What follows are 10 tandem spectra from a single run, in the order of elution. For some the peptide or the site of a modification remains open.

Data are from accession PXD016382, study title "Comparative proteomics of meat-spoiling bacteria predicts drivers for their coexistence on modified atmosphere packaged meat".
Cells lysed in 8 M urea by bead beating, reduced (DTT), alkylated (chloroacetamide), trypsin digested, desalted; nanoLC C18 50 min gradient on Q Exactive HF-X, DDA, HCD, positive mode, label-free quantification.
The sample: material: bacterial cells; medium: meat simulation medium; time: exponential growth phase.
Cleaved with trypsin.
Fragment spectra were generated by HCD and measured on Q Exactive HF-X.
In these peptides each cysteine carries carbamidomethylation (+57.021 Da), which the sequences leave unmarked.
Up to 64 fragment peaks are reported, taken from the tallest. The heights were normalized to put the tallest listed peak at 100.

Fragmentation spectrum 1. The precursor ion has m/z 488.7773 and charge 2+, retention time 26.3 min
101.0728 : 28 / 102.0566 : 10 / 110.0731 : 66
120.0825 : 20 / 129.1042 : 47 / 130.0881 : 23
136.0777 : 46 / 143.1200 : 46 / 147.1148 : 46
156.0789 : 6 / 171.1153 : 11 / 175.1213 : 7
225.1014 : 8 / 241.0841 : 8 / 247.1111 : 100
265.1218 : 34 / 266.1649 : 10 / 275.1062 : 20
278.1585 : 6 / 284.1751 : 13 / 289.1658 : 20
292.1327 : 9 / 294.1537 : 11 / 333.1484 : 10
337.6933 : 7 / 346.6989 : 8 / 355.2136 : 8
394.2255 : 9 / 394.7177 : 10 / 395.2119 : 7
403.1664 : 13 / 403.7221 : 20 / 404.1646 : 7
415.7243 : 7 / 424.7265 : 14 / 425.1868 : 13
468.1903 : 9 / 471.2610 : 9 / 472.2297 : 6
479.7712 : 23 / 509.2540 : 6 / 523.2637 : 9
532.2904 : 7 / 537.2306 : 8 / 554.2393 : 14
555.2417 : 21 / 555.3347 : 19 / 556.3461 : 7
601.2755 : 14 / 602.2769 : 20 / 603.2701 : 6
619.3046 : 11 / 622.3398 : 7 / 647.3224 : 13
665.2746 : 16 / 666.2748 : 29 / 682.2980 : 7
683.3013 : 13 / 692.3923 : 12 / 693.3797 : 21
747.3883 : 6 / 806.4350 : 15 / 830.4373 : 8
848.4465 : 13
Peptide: GINHSIAHK
Estimated confidence: 80%
Also possible: GINHSLAHK (confidence 15%)
The I/L forms fit the peaks equally well.
Interpreted peaks, assuming the first:
110.0731  imm(H)
129.1042  y1-H2O
130.0881  y1-NH3
143.1200  a2
147.1148  y1
171.1153  b2
266.1649  y2-H2O
284.1751  y2
337.6933  y6-H2O++
346.6989  y6++
355.2136  y3
394.7177  y7-H2O++
395.2119  y7-NH3++
403.7221  y7++
415.7243  b8++
479.7712  prec-H2O++
509.2540  b5
555.3347  y5
622.3398  b6
692.3923  y6
693.3797  b7
806.4350  y7
830.4373  b8

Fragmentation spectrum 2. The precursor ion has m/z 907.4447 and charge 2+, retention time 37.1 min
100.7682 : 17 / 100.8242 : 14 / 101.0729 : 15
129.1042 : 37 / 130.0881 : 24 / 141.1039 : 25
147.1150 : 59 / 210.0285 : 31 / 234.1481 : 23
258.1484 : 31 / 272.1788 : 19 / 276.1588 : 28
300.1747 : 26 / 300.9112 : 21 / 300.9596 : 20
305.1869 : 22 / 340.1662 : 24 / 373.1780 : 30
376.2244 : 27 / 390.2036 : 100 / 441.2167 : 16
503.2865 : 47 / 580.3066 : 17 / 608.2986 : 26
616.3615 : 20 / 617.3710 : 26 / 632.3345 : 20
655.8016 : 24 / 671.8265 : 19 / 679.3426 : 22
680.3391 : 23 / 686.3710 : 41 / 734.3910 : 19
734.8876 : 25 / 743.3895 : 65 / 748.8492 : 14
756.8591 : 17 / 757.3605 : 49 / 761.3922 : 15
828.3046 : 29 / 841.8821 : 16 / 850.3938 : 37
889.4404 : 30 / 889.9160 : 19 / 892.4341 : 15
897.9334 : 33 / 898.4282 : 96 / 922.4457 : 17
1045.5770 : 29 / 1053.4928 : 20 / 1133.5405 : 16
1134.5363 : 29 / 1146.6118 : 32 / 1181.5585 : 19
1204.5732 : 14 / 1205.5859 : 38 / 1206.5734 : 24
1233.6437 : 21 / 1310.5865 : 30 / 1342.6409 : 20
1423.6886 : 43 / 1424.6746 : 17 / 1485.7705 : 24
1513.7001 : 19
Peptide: LWGNHANQMQ(+0.98)EINEK as its M+1 isotope
Estimated confidence: 60%
Also possible: LWGNHAN(+0.98)QMQEINEK as its M+1 isotope (confidence 15%); LWGNHANQ(+0.98)MQEINEK as its M+1 isotope (confidence 10%); LWGNHANQMQEINEK as its M+2 isotope (confidence 10%)
Either deamidation, or the instrument picked a heavier isotope.
Interpreted peaks, assuming the first:
101.0729  imm(Q)
129.1042  y1-H2O
130.0881  y1-NH3
147.1150  y1
258.1484  y2-H2O
272.1788  a2
276.1588  y2
300.1747  b2
373.1780  y3-NH3
390.2036  y3
503.2865  y4
580.3066  a5
608.2986  b5
632.3345  y5
655.8016  b11++
679.3426  b6
757.3605  y13++
841.8821  y14-NH3++
850.3938  y14++
892.4341  y7
897.9334  prec-H2O++
898.4282  prec-NH3++
1134.5363  y9
1310.5865  b11
1342.6409  y11
1513.7001  y13

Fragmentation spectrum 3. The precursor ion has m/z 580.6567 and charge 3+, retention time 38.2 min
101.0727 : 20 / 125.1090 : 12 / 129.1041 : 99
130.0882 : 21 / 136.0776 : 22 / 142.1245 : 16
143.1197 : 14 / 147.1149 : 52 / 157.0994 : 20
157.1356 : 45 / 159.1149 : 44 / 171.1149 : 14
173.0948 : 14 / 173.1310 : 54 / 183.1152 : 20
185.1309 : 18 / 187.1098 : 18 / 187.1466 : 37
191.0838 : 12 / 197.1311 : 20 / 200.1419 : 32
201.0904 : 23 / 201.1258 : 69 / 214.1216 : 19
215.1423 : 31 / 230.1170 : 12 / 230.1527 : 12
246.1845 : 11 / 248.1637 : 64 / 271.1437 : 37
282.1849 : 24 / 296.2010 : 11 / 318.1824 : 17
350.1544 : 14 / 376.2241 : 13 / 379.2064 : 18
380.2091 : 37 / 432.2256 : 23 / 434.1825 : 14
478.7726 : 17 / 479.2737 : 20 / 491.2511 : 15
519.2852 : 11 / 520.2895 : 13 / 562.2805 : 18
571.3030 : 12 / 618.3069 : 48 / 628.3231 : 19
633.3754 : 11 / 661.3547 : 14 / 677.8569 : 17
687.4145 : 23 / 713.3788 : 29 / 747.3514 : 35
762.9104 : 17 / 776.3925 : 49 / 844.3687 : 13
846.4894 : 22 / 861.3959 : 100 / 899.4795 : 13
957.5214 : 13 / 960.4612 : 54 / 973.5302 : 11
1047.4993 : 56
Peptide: LTVAVNNQGHQVMVTK as its M+1 isotope
Estimated confidence: 99%
Interpreted peaks:
101.0727  imm(Q)
129.1041  y1-H2O
130.0882  y1-NH3
147.1149  y1
187.1466  a2
197.1311  b2-H2O
215.1423  b2
230.1527  y2-H2O
248.1637  y2
296.2010  b3-H2O
571.3030  y10++
628.3231  y11++
677.8569  y12++
713.3788  y13++
762.9104  y14++

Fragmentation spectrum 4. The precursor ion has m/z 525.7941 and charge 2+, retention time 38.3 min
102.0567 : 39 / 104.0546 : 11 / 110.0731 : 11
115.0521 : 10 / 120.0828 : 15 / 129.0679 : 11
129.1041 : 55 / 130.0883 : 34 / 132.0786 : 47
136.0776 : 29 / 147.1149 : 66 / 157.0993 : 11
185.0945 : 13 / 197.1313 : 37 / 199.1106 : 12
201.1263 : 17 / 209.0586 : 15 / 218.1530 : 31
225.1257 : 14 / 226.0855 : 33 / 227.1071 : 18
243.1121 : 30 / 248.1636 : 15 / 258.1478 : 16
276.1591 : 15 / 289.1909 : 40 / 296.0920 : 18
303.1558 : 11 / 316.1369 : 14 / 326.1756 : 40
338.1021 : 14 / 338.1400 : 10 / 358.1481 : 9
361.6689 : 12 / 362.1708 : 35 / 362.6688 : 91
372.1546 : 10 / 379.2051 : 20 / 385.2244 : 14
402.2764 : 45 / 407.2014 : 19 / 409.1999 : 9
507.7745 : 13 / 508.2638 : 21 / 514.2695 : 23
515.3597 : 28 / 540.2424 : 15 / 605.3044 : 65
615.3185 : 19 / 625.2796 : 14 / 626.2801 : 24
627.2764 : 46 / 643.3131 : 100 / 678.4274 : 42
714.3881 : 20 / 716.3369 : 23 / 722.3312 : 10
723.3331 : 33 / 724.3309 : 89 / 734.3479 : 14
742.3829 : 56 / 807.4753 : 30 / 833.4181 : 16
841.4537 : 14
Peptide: NQEYILAAK as its M+1 isotope
Estimated confidence: 99%
Interpreted peaks:
102.0567  imm(E)
129.1041  y1-H2O
130.0883  y1-NH3
136.0776  imm(Y)
147.1149  y1
201.1263  y2-NH3
218.1530  y2
226.0855  b2-NH3
243.1121  b2
289.1909  y3
372.1546  b3
402.2764  y4
515.3597  y5
678.4274  y6
807.4753  y7

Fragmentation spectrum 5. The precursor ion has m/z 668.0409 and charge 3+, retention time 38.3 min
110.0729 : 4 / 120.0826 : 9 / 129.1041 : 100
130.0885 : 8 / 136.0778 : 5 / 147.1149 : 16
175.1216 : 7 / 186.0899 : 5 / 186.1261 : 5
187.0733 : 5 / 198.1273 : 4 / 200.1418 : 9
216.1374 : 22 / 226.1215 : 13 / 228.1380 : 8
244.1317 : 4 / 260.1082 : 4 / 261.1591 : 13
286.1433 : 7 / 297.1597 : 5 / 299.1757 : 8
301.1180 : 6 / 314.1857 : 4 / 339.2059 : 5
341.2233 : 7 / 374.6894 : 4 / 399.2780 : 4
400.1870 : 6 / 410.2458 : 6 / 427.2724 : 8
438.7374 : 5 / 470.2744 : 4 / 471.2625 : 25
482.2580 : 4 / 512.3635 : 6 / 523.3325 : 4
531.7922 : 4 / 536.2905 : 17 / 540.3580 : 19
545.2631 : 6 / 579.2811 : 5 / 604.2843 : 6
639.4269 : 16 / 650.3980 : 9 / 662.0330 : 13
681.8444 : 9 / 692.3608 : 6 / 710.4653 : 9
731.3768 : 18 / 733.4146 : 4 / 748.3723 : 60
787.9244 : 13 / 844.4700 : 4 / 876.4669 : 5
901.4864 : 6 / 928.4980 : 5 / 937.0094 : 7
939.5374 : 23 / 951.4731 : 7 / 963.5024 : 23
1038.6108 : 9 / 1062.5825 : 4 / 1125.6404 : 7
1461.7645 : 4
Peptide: KANLIVANDVSKPDAGFNK as its M+1 isotope
Estimated confidence: 99%
Interpreted peaks:
120.0826  imm(F)
129.1041  y1-H2O
130.0885  y1-NH3
147.1149  y1
186.0899  int. AN
187.0733  int. DA
198.1273  int. SK-H2O
200.1418  b2
216.1374  int. SK
228.1380  int. NL
244.1317  y2-NH3
261.1591  y2
297.1597  b3-NH3
299.1757  int. ANL
301.1180  int. AND
314.1857  b3
341.2233  int. NLI
374.6894  y7++
399.2780  a4
400.1870  int. VAND
410.2458  b4-NH3
427.2724  b4
438.7374  y8++
470.2744  b9++
482.2580  y9++
512.3635  a5
523.3325  b5-NH3
531.7922  y10++
536.2905  y5
540.3580  b5
639.4269  b6
662.0330  prec-NH3+++
681.8444  y13++
710.4653  b7
731.3768  y14++
733.4146  b14++
748.3723  y7
787.9244  y15++
844.4700  y16++
876.4669  y8
901.4864  y17++
928.4980  y18-NH3++
937.0094  y18++
939.5374  b9
963.5024  y9
1038.6108  b10
1125.6404  b11
1461.7645  y14

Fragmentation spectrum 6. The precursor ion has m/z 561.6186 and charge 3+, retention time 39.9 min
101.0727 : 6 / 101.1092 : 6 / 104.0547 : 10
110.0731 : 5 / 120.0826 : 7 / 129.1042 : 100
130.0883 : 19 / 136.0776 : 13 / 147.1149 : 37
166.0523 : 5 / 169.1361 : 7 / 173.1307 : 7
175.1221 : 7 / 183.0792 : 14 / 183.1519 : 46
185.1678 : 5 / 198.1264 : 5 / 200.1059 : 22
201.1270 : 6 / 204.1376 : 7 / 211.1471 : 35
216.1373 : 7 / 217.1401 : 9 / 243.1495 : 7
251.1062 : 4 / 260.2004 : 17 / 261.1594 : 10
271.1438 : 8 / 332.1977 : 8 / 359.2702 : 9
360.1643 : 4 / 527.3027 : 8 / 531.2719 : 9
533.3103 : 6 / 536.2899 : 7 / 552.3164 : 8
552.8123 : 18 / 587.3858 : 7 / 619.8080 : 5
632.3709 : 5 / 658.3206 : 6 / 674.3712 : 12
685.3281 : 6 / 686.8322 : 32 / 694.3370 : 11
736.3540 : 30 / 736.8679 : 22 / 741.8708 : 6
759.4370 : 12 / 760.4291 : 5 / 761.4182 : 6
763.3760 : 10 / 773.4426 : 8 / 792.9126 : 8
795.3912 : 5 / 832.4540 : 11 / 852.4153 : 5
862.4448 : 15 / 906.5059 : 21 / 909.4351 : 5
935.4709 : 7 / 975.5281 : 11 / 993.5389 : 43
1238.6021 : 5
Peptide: AQLMDYQAEVEKEK as its M+1 isotope
Estimated confidence: 99%
Interpreted peaks:
101.0727  imm(Q)
101.1092  imm(K)
104.0547  imm(M)
129.1042  y1-H2O
130.0883  y1-NH3
136.0776  imm(Y)
147.1149  y1
183.0792  b2-NH3
200.1059  b2
619.8080  y10++
632.3709  y5
685.3281  y11++
741.8708  y12++
761.4182  y6
832.4540  y7
1238.6021  y10

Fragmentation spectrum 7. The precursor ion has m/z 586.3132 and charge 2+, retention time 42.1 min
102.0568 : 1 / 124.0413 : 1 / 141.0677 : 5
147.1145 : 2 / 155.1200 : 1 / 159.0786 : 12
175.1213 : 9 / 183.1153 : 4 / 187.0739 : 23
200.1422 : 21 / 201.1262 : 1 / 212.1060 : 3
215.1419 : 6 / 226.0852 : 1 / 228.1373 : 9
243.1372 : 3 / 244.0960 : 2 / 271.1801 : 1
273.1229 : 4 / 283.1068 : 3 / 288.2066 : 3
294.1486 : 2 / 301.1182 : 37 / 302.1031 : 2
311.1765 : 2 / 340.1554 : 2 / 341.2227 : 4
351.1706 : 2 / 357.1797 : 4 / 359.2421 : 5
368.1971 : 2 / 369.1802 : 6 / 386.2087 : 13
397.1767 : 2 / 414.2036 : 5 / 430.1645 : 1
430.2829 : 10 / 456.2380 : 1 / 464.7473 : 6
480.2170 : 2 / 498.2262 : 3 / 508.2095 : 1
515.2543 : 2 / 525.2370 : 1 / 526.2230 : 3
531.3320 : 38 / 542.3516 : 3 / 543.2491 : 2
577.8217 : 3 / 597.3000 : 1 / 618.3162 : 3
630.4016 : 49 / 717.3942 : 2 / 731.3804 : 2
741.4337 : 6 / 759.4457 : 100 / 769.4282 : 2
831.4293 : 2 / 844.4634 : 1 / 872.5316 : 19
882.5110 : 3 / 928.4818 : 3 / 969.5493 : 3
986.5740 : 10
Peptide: EIPNVGDDALK as its M+1 isotope
Estimated confidence: 35%
Interpreted peaks:
102.0568  a1
147.1145  y1
215.1419  a2
243.1372  b2
456.2380  y9-NH3++
464.7473  y9++
618.3162  y6
831.4293  y8
928.4818  y9

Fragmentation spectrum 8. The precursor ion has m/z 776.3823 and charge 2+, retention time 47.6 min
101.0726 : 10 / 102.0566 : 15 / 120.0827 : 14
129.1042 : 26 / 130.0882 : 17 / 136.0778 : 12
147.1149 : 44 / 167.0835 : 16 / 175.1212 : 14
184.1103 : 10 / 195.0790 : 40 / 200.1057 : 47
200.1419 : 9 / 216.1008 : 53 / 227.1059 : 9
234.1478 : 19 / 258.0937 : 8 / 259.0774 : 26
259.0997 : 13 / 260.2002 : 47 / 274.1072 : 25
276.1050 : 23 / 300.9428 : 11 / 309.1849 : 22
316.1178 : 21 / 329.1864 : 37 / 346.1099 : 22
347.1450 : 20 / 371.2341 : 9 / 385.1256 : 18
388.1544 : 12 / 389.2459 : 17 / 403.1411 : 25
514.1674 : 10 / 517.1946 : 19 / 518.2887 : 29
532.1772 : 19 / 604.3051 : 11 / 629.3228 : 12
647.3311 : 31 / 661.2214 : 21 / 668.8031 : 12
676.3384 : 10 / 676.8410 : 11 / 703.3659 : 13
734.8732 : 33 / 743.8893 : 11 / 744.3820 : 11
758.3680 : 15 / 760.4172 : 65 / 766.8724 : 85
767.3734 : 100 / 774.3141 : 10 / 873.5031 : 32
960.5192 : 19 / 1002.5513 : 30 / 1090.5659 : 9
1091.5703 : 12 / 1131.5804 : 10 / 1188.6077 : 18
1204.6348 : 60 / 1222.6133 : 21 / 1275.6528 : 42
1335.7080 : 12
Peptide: QM(+15.99)SGEEILEEEIK as its M+1 isotope
Estimated confidence: 99%
Interpreted peaks:
101.0726  a1
102.0566  imm(E)
129.1042  y1-H2O
130.0882  y1-NH3
147.1149  y1
258.0937  b2-H2O
259.0774  b2-NH3
260.2002  y2
274.1072  int. SGE
276.1050  b2
316.1178  int. GEE
346.1099  b3-NH3
371.2341  y3-H2O
389.2459  y3
518.2887  y4
532.1772  b5-NH3
629.3228  y5-H2O
647.3311  y5
661.2214  b6-NH3
760.4172  y6
766.8724  prec-H2O++
767.3734  prec-NH3++
774.3141  b7-NH3
873.5031  y7
1002.5513  y8
1131.5804  y9
1188.6077  y10
1275.6528  y11

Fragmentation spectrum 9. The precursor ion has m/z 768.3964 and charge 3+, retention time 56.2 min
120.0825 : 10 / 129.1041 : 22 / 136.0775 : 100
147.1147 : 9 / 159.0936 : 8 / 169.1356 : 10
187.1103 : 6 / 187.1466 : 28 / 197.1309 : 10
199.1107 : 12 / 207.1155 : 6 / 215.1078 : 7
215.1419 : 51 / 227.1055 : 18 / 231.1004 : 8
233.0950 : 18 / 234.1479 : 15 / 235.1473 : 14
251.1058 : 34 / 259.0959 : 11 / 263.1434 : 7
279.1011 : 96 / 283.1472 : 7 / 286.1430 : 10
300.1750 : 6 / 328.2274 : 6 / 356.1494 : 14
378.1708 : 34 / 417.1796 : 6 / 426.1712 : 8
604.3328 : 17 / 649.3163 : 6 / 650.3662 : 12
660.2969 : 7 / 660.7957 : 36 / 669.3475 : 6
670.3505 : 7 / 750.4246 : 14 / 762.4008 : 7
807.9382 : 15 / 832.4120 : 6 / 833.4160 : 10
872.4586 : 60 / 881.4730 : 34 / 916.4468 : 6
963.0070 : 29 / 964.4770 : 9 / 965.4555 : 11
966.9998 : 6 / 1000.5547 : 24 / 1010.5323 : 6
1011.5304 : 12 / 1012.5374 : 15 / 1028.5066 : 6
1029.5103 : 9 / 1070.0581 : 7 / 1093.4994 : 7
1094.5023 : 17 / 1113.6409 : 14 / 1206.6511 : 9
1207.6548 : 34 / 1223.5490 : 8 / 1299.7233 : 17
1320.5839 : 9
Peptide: YDVYFDSIWLKPNGEQLSK as its M+1 isotope
Estimated confidence: 99%
Interpreted peaks:
120.0825  imm(F)
129.1041  y1-H2O
136.0775  imm(Y)
147.1147  y1
159.0936  imm(W)
234.1479  y2
235.1473  int. VY-CO
251.1058  a2
263.1434  int. VY
279.1011  b2
300.1750  int. IW
378.1708  b3
426.1712  int. YFD
604.3328  y5
650.3662  y11++
750.4246  y13++
807.9382  y14++
872.4586  y8
881.4730  y15++
963.0070  y16++
1000.5547  y9
1012.5374  y17++
1070.0581  y18++
1113.6409  y10
1299.7233  y11

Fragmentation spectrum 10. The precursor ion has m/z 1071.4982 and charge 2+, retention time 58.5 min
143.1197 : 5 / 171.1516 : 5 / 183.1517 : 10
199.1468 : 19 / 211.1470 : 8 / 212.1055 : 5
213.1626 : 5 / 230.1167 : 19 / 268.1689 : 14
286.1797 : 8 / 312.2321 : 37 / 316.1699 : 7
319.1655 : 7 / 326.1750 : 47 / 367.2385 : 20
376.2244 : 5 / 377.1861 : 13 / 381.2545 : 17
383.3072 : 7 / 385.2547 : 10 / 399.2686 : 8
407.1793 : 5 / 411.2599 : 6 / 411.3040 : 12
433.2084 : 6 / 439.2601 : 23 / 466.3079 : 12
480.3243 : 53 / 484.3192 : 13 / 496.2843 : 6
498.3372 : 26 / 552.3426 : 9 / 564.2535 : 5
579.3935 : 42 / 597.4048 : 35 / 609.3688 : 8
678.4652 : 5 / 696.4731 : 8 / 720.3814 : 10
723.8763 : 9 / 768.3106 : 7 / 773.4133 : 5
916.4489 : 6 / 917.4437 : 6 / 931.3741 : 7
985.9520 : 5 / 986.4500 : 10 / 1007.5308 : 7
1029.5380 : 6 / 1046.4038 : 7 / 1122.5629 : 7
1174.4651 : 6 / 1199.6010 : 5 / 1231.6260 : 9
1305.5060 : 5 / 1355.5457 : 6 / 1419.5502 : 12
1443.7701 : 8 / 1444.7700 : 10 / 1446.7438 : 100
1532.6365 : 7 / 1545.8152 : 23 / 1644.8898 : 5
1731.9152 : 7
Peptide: GIPLDIINMQDYGM(+15.99)MNGDK as its M+1 isotope
Estimated confidence: 85%
Interpreted peaks:
143.1197  a2
268.1689  b3
319.1655  y3
381.2545  b4
433.2084  y4
496.2843  b5
564.2535  y5
609.3688  b6
768.3106  y7
931.3741  y8
985.9520  y17++
986.4500  y17++ isotope
1046.4038  y9
1174.4651  y10
1305.5060  y11
1355.5457  y12-CH4SO
1419.5502  y12
1532.6365  y13